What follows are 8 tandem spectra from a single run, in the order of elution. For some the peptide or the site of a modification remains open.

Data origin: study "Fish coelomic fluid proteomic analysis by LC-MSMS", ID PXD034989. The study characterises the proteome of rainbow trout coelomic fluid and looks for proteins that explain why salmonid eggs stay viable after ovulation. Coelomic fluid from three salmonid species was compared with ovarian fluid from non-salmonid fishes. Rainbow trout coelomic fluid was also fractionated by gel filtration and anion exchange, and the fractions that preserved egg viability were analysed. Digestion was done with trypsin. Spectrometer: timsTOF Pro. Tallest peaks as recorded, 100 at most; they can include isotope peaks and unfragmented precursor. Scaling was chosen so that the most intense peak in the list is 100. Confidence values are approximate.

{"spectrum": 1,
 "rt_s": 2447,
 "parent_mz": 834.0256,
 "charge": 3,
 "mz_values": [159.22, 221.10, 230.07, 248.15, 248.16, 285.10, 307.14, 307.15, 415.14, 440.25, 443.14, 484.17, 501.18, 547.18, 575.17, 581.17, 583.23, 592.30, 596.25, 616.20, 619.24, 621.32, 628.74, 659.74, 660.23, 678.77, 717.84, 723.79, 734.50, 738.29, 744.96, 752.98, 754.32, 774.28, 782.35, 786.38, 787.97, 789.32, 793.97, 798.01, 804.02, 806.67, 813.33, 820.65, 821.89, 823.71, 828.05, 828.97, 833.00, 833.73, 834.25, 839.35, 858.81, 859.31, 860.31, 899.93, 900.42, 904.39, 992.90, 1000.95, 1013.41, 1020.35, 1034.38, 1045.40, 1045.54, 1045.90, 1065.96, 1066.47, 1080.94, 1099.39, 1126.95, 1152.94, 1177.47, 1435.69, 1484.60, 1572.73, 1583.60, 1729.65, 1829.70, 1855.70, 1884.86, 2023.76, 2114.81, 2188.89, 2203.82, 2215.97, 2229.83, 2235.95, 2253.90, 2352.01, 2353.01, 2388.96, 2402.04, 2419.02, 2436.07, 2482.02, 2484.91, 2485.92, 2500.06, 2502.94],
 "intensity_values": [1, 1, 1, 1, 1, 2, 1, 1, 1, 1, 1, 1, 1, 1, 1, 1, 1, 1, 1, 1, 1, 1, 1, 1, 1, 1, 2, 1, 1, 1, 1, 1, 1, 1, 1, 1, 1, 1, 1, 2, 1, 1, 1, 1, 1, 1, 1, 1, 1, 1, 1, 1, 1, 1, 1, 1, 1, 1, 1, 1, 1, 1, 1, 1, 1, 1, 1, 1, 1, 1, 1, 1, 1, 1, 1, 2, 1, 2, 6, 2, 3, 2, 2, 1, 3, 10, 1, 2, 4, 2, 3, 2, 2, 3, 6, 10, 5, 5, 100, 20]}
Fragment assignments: y(2) (248.16); y(8) (1045.54); y(11)++ (717.84); y(12)++ (786.38); y(15) (1884.86); y(18) (2215.97); b(2) (285.10); b(4) (501.18); b(5) (616.20); b(11)++ (659.74); b(13) (1583.60); b(18)++ (1126.95); p (2500.06)
Shortlist:
* M(+15.99)HSEDSPEHHDHQFFFLDTK 0.60

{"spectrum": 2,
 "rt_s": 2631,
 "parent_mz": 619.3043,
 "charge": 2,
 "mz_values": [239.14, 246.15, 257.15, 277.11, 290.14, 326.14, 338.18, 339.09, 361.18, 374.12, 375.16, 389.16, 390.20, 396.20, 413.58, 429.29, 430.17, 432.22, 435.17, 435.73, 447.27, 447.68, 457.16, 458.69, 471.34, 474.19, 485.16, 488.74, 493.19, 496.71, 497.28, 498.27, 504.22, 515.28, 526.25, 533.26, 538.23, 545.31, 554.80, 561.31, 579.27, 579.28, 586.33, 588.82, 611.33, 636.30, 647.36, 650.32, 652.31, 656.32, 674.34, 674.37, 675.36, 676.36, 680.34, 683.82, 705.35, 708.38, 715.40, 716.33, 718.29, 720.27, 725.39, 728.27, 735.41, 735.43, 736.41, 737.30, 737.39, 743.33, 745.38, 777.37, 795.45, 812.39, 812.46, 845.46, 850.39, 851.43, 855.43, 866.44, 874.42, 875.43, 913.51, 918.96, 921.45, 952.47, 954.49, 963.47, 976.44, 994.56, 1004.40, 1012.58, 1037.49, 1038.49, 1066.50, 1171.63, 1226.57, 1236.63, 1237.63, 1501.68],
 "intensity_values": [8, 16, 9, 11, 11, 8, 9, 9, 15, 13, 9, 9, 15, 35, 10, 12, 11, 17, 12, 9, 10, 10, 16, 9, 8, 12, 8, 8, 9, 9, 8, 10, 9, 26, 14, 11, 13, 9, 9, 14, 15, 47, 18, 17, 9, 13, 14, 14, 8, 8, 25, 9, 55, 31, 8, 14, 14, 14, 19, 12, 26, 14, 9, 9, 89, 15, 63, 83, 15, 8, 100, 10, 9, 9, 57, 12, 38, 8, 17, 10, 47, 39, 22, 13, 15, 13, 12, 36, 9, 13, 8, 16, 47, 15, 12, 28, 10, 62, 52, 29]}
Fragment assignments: y(2) (246.15); y(3) (361.18); y(4) (432.22); y(5) (545.31); y(6) (674.34); y(7) (745.38); y(8) (874.42); y(9) (1037.49); y(6)-H2O (656.32); y(8) isotope (875.43); y(9) isotope (1038.49)
Shortlist:
* SLYEAELADAR 0.99
Molecular formula: C53H84N14O20; Monoisotopic mass: 1236.5986 Da; Error: -3.7 ppm; Bonds covered: 8 of 10

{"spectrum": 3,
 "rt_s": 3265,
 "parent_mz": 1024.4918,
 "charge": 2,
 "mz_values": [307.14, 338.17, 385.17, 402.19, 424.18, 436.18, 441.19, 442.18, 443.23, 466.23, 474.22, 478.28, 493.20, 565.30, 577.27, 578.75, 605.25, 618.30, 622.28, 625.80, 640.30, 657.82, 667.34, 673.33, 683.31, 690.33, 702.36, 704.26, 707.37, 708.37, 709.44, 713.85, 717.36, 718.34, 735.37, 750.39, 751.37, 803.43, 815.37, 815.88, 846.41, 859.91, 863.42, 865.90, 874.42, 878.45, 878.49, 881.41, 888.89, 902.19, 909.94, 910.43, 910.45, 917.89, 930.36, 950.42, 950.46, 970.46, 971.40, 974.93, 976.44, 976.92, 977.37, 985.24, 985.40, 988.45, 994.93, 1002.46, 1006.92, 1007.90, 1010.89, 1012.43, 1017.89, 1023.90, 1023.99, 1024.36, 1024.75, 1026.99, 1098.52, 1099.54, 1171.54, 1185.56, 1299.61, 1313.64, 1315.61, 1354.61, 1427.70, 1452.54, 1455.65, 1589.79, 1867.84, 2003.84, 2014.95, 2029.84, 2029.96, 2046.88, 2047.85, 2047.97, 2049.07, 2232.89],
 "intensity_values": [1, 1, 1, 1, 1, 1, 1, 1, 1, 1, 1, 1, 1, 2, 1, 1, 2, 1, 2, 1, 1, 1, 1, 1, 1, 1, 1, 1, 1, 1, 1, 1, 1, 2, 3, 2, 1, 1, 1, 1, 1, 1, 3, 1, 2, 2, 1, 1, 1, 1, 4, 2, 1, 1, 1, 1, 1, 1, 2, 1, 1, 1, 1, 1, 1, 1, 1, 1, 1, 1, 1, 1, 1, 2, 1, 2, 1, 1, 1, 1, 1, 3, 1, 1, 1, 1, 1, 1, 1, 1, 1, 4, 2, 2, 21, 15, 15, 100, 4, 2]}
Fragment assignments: y(4) (565.30); y(6) (750.39); y(7) (878.45); y(9) (1098.52); y(10) (1185.56); y(11) (1313.64); y(12)++ (713.85); y(15)++ (874.42); y(16)++ (909.94); b(4) (402.19); b(6) (622.28); b(7) (735.37); b(8) (863.42); b(9) (950.46); y(14)-NH3++ (815.37); y(15)-NH3++ (865.90); b(4)-NH3 (385.17); b(6)-NH3 (605.25); b(7)-H2O (717.36); b(7)-NH3 (718.34); b(8)-NH3 (846.41); a(7) (707.37); p (2047.97)
Shortlist:
* QTATGYLQSGYQGQLNYR 0.90
Molecular formula: C89H134N26O30; Monoisotopic mass: 2046.9759 Da; Error: -3.4 ppm; Bonds covered: 10 of 17

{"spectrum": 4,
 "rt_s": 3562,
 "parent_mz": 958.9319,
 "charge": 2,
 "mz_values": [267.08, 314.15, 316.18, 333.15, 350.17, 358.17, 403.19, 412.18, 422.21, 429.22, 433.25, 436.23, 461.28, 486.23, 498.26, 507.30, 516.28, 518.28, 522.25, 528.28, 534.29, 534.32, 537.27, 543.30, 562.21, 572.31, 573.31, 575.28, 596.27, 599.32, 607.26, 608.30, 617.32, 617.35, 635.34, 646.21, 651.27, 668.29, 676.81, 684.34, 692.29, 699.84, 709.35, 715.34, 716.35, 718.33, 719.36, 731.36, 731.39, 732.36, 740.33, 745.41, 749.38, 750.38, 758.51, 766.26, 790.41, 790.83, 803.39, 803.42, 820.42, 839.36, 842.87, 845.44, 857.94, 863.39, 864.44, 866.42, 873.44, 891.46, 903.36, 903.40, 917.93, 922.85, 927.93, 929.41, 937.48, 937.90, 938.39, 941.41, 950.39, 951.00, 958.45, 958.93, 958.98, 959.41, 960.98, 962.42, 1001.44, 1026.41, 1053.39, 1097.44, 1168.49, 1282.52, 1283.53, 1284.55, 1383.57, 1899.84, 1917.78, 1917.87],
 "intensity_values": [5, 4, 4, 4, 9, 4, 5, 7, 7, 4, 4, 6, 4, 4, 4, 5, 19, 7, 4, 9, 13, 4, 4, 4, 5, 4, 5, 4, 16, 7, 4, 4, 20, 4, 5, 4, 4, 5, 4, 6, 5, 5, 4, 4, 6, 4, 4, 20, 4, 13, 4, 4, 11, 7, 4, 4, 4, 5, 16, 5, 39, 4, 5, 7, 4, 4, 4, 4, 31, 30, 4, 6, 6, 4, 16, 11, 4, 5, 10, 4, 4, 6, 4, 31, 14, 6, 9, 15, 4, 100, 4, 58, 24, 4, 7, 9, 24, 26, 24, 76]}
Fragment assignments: y(3) (436.23); y(8) (1026.41); y(9) (1097.44); y(10) (1168.49); y(11) (1282.52); y(12) (1383.57); y(12)++ (692.29); b(5) (534.29); b(6) (635.34); b(7) (749.38); b(8) (820.42); b(9) (891.46); y(8)-CH4SO (962.42); y(14)-NH3++ (790.83); b(4)-H2O (403.19); b(5)-H2O (516.28); b(6)-H2O (617.32); b(8)-NH3 (803.39); b(9)-H2O (873.44); p++ (958.93); internal-TFT (350.17); internal-TNAA (358.17); b(7) isotope (750.38)
Shortlist:
* ATFTLTNAAPM(+15.99)DAC(+57.02)FNR 0.90
Molecular formula: C81H125N23O27S2; Monoisotopic mass: 1915.8557 Da; Error: -3.3 ppm; Bonds covered: 6 of 16

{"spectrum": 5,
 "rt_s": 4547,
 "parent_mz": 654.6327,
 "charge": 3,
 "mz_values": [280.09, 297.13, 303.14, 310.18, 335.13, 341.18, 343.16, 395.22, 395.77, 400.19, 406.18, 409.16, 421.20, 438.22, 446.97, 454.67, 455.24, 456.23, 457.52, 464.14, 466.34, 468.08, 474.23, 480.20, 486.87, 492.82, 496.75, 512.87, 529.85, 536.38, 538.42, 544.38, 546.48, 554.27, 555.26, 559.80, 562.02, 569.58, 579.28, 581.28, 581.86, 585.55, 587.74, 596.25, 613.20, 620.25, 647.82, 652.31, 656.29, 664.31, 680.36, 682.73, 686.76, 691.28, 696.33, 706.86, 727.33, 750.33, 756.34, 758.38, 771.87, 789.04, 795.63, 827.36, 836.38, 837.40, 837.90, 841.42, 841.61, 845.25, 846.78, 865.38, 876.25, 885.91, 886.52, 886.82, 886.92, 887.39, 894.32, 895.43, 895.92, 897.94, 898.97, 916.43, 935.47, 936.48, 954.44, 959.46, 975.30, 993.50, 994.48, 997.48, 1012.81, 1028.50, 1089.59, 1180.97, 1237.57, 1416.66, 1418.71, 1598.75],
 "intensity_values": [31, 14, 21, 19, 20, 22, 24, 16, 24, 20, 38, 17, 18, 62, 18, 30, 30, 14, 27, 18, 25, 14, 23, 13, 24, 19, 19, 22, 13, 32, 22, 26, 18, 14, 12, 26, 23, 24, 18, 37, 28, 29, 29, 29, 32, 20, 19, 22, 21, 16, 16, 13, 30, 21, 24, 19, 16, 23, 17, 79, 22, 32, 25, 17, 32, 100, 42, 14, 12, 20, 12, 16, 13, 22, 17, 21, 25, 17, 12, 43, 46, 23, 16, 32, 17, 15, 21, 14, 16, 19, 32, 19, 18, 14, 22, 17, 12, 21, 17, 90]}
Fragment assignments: y(2) (310.18); y(6) (836.38); y(7)++ (496.75); y(10) (1416.66); y(11)++ (758.38); y(14)-H2O++ (885.91)
Shortlist:
* (+42.01)-MEGSVNFYRPWDQYK 0.45

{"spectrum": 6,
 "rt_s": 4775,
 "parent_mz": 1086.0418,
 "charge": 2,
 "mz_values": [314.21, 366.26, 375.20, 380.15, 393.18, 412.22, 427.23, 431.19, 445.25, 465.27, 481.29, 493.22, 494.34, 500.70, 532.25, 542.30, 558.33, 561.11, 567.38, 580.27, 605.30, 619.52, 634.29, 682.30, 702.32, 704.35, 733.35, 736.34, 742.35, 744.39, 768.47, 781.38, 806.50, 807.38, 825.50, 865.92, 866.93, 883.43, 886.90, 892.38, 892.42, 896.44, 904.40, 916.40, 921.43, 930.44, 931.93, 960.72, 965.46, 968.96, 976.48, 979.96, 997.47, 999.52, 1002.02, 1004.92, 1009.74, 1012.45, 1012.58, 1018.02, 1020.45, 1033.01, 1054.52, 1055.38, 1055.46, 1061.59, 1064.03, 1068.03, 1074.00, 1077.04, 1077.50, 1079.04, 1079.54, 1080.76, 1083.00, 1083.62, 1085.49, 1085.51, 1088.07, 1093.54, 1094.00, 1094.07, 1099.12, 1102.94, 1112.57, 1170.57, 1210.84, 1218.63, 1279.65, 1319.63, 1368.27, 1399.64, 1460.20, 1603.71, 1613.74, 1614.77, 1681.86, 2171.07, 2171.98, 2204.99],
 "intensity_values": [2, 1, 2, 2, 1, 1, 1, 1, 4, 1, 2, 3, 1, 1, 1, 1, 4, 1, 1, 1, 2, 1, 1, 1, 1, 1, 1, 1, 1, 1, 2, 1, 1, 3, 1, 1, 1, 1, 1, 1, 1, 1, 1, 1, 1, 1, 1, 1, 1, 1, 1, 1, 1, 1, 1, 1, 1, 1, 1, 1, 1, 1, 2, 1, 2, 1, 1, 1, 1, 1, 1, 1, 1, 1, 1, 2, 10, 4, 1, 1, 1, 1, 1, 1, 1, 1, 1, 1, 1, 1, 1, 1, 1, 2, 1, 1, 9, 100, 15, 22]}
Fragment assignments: y(6) (742.35); y(13)++ (702.32); y(15) (1613.74); y(15)++ (807.38); b(3) (314.21); b(4) (445.25); b(5) (558.33); b(7) (768.47); b(4)-H2O (427.23); p-H2O++ (1077.04); p (2171.07)
Shortlist:
* SIIMLPIGGFDDGLHSQNEK 0.90
Molecular formula: C95H151N25O31S; Monoisotopic mass: 2170.0729 Da; Error: -1.8 ppm; Bonds covered: 5 of 19

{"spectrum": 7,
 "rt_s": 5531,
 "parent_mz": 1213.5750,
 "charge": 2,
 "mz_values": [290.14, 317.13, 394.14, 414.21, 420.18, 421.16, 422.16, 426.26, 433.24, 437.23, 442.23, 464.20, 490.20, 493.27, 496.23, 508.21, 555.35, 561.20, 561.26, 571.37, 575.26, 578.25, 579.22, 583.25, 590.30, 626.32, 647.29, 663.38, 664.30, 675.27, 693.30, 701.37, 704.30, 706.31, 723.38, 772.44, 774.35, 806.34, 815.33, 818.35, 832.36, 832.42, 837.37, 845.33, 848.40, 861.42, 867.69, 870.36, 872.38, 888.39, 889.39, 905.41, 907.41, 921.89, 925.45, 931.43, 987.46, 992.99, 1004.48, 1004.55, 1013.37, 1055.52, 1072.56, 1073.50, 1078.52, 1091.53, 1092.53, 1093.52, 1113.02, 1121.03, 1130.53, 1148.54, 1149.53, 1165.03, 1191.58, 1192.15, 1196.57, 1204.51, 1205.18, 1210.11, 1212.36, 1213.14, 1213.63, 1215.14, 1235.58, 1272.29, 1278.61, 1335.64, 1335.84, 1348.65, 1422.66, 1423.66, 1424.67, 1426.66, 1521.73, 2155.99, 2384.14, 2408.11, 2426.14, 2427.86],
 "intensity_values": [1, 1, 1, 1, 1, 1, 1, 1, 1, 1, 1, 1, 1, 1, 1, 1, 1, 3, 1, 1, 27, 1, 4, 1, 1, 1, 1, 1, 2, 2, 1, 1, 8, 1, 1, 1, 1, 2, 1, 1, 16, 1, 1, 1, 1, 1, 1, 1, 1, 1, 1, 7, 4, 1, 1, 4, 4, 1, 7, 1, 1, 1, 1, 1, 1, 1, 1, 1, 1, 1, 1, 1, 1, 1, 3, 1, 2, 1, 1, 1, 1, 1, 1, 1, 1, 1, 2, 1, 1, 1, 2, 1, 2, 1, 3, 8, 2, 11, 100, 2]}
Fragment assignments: y(2) (290.14); y(5) (575.26); y(6) (704.30); y(7) (832.36); y(8) (931.43); y(10) (1191.58); y(11) (1278.61); y(12) (1335.64); y(13) (1422.66); y(14) (1521.73); y(19)++ (1055.52); y(20)++ (1121.03); b(3) (317.13); b(4) (464.20); b(5) (579.22); b(7) (806.34); b(8) (905.41); b(9) (1004.48); b(11) (1148.54); b(12) (1235.58); b(13) (1348.65); y(7)-NH3 (815.33); b(5)-H2O (561.20); b(6)-NH3 (675.27); b(8)-NH3 (888.39); b(9)-NH3 (987.46); b(10)-H2O (1073.50); b(11)-H2O (1130.53); p (2426.14); internal-MFD (394.14); internal-DINV (442.23); b(8)-NH3 isotope (889.39); y(13) isotope (1423.66)
Shortlist:
* ANMFDINVVSGSIFVQEPGMDR 0.99
Molecular formula: C105H164N28O34S2; Monoisotopic mass: 2425.1406 Da; Error: -2.1 ppm; Bonds covered: 16 of 21

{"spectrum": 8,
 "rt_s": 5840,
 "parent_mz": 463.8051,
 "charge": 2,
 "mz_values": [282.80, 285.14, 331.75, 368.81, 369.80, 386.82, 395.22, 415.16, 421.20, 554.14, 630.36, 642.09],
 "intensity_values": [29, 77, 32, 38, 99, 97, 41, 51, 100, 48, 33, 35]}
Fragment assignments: none made
Shortlist: unknown